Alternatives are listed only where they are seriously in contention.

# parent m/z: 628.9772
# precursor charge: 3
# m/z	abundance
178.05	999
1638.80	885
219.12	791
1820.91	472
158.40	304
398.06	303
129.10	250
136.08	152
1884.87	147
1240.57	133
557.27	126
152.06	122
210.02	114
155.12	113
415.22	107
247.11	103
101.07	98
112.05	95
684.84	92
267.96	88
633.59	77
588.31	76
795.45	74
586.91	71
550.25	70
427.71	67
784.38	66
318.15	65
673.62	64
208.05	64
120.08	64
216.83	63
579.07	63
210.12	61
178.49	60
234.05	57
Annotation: 1240.57: y11 | 684.84: y12^2 | 784.38: y14^2 | 1638.80: y15 | 247.11: b2 | 318.15: b3 | 129.10: y1-H2O | 219.12: a2 | 101.07: imm(Q) | 120.08: imm(F) | 136.08: imm(Y)
Suggested sequence: M[Oxidation]VAAQKGPTDFVENYAK
Conf.: 90%
Next best: none found
Modifications: oxidation on M1 | Calculated monoisotopic mass: 1883.9087 Da | Explained intensity: 41% | Cleavages seen: 4 of 16 | Source protein: Thymidine phosphorylase (deoA, Q8XB35) | Stretches of unproven order: M1-V2, A4-Q5, G7-K17

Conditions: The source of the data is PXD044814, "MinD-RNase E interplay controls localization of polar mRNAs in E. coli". Species sampled: Escherichia coli. The sample: strain: chi1488 (minicell-producing); material: minicells (cell poles); extract: anti-GFP pull-down of MS2-GFP-bound RNA, on-bead tryptic digest. Proteins were cut into peptides with trypsin. Which instrument? Q Exactive Plus. The software merged each recognised isotope cluster into one peak at charge 1.